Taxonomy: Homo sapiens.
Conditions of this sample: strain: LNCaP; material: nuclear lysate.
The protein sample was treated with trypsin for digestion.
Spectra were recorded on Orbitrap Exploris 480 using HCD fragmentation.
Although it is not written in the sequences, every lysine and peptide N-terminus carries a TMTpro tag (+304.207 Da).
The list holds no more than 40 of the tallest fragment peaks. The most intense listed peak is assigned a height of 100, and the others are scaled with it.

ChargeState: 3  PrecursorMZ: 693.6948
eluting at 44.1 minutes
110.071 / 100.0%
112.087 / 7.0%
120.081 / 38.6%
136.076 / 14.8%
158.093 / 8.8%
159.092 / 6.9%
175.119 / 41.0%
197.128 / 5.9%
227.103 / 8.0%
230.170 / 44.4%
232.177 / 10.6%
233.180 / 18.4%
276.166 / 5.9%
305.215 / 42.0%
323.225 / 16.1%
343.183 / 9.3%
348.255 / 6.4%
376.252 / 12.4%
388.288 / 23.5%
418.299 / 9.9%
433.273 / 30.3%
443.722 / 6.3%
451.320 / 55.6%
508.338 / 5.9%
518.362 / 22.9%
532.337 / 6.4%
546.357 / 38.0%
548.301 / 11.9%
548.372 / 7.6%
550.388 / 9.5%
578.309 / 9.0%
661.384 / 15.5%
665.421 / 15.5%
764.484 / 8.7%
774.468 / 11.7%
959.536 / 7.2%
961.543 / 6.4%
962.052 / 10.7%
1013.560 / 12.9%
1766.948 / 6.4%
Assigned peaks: 305.215 [tag ion], 175.119 [y1], 1013.560 [y9], 578.309 [b3], 158.093 [y1-NH3], 112.087 [imm R-NH3]
Plausible peptides:
1) ESGM(+15.99)NLNPEVEGTLIR, 60%
2) IQDLEMFQPGRM(+15.99)HR picked at isotope +1, 10%
Precursor neutral mass: 2078.063 Da